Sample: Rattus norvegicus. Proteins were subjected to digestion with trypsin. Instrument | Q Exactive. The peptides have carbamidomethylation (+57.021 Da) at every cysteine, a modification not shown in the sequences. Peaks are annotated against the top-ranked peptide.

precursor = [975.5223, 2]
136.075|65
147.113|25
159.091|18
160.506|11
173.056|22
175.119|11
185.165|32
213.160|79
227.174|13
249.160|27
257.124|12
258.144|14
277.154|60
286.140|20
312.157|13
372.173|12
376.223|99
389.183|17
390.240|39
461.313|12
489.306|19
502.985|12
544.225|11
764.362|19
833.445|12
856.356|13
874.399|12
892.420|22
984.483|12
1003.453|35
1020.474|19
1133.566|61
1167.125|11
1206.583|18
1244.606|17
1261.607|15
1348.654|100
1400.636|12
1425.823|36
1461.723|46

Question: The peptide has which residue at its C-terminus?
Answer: K (lysine).

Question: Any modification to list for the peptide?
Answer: None.

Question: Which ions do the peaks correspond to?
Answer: 136.075 Y immonium | 147.113 y1 | 185.165 a2 | 213.160 b2 | 227.174 internal LL | 249.160 internal LY-CO | 257.124 internal QQ | 258.144 y2-H2O | 277.154 internal LY | 376.223 b3 | 390.240 internal LYL | 461.313 a4 | 489.306 b4 | 764.362 y6 | 892.420 y7 | 1003.453 y8-NH3 | 1020.474 y8 | 1133.566 y9 | 1244.606 y10-NH3 | 1348.654 y11

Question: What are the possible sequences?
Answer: VLYLLSQLQQCQVTEK [99%]

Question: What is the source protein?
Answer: Kinesin family member 4A (Kif4a, E9PSJ3), residues 932 to 947 (not unique: other genes encoding it, 1).

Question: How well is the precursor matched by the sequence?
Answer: The m/z should be 975.5219 in theory, so the error is +0.4 ppm.